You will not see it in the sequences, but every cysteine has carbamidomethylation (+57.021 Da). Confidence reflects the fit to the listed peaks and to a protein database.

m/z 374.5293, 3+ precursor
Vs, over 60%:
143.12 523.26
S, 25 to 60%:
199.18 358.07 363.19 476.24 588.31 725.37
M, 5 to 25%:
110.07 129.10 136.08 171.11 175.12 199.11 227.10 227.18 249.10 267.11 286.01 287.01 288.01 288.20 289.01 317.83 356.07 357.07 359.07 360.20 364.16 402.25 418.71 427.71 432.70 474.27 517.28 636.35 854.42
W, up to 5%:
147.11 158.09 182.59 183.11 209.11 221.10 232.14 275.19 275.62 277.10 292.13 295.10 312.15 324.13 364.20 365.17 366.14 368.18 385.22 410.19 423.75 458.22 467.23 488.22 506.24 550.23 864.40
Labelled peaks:
143.12,a2
363.19,y6²⁺
588.31,y5
725.37,y6
476.24,y8²⁺
110.07,immonium H
402.25,y3
317.83,y8³⁺
517.28,y4
418.71,y7-H2O²⁺
175.12,y1
199.11,int PE-CO
171.11,b2
854.42,y7
427.71,y7²⁺
227.10,int PE
249.10,int EH-H2O
267.11,int EH
288.20,y2
158.09,y1-NH3
324.13,int HAD
467.23,y8-H2O²⁺
550.23,int PEHAD
385.22,y3-NH3
Proposed sequence: GIPEHADNLR 99%
Formula: C47H76N16O16
Theoretical neutral mass: 1120.5625 Da
Precursor error: +3.2 ppm
Cleavages seen: 8 of 9
Protein: Neutral alpha-glucosidase AB (GANAB, Q14697)
Position in protein: 258-267
Observed mass: 1120.566 Da
Residues whose order the peaks leave open: G1-I2

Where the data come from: Organism(s): Homo sapiens. Ions fragmented via HCD.